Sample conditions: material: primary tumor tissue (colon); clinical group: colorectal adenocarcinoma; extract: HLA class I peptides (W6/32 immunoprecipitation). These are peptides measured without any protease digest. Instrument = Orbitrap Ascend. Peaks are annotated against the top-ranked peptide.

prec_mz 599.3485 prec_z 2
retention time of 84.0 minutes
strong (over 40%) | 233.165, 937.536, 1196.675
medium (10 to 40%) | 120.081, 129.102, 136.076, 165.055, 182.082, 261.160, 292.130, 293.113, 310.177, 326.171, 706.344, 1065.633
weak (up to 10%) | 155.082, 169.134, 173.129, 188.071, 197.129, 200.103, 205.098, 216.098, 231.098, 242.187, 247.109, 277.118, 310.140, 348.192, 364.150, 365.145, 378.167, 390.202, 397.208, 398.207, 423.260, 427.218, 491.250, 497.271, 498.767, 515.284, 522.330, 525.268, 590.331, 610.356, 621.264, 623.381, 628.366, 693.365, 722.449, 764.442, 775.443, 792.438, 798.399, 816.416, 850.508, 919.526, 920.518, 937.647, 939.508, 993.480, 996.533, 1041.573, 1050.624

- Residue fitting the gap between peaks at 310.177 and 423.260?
  Subtraction gives 113.083, which matches the residue mass of leucine or isoleucine (L/I) (113.084).

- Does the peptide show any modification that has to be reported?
  No modifications to list.

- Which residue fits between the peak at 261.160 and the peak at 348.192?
  They sit 87.032 apart, and that matches serine (S) (residue mass 87.032).

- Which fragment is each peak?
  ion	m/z
imm F	120.081
imm Y	136.076
y1	182.082
int. SQ	216.098
a2	233.165
int. LK	242.187
b2	261.160
y2	310.177
b3	348.192
y3	423.260
y4	522.330
y5	623.381
y6	722.449
b7	775.443
y7	850.508
y8-H2O	919.526
y8-NH3	920.518
y8	937.536
y9	1050.624

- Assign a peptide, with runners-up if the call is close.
  FISQVTVLKY
Confidence in the match: 99%
Close rivals: n/a
Likely co-fragmented peptide: LFETPVEAQY, 2+, precursor 598.80. Ions: y2 310.140, b3 390.202, b4 491.250, y6 706.344, b7 816.416